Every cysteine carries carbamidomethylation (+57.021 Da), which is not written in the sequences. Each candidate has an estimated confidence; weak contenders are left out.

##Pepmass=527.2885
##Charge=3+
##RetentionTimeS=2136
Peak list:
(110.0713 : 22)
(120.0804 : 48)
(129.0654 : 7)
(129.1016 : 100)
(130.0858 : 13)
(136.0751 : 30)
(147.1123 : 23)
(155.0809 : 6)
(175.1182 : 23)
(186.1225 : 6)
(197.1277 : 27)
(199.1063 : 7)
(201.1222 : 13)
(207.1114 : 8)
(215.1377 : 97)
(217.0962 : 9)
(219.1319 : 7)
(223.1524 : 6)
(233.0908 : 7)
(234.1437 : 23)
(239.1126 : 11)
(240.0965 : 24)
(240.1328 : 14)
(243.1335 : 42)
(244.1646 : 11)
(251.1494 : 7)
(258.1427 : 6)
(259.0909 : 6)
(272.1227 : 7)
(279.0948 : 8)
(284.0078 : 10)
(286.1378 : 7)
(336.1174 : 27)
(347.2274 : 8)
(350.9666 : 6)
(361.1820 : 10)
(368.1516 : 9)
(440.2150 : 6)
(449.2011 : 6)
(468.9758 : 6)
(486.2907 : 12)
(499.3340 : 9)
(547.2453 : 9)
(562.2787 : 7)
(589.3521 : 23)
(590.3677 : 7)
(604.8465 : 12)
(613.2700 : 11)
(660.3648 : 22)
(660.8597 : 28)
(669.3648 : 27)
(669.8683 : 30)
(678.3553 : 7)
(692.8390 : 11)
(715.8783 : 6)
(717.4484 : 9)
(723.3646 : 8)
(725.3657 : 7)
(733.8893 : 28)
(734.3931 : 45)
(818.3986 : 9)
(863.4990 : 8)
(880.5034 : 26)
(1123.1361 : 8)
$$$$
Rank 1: LEEAEKYKLELSK [0.99]
PTMs: none; Formula: C71H118N16O24; Calculated monoisotopic mass: 1578.8505 Da; Precursor error: -4.3 ppm; Matched intensity: 55%; Cleavages seen: 9 of 12; Organism: Homo sapiens; Stretches of unproven order: A4-K6, L9-E10
Peak labels: 129.10 (y1-H2O), 130.09 (y1-NH3), 136.08 (immonium Y), 147.11 (y1), 215.14 (a2), 234.14 (y2), 243.13 (b2), 347.23 (y3), 589.35 (y5), 604.85 (y10++), 660.36 (y11-H2O++), 660.86 (y11-NH3++), 669.36 (y11++), 669.87 (y11++ isotope), 717.45 (y6), 725.37 (y12-NH3++), 733.89 (y12++), 734.39 (y12++ isotope), 880.50 (y7)

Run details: Sample from Homo sapiens. These are HCD spectra.